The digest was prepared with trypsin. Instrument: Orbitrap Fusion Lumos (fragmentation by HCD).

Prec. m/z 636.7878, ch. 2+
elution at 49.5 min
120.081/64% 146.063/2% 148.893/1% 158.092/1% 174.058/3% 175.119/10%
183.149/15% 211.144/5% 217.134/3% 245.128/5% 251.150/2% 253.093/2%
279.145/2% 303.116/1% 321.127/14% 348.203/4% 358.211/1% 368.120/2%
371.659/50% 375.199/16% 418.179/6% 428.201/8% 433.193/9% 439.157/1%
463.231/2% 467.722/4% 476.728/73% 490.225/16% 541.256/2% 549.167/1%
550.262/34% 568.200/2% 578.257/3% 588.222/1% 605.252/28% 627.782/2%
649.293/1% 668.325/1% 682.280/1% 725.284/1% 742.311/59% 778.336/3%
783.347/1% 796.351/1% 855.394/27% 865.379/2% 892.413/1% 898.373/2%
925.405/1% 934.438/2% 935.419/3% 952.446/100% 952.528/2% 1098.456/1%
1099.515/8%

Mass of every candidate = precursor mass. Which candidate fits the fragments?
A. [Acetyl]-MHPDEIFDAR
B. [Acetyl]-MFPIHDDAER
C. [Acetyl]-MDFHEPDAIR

B = [Acetyl]-MFPIHDDAER. b and y ions matched in the spectrum: 5 for A, 19 for B and 5 for C.

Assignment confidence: very strong, 99%
Ions assigned: 952.446 = y8; 476.728 = y8^2; 120.081 = Imm-F; 742.311 = y6; 371.659 = y6^2; 550.262 = y9^2; 605.252 = y5; 855.394 = y7; 490.225 = y4; 375.199 = y3; 183.149 = internal PI-CO; 321.127 = b2; 175.119 = y1; 428.201 = y7^2; 1099.515 = y9; 418.179 = b3; 245.128 = internal FP; 211.144 = internal PI; 348.203 = internal PIH; 467.722 = y8-H2O^2; 935.419 = y8-NH3; 217.134 = internal FP-CO; 174.058 = b1; 578.257 = internal PIHDD; 898.373 = b7; 253.093 = internal HD; 146.063 = a1; 541.256 = y9-H2O^2; 463.231 = internal PIHD; 368.120 = internal HDD; 934.438 = y8-H2O; 251.150 = internal IH; 627.782 = parent-H2O^2; 725.284 = y6-NH3; 358.211 = internal FPI; 1098.456 = b9; 303.116 = b2-H2O; 158.092 = y1-NH3; 649.293 = internal PIHDDA; 439.157 = internal HDDA; 588.222 = y5-NH3; 783.347 = b6; 668.325 = b5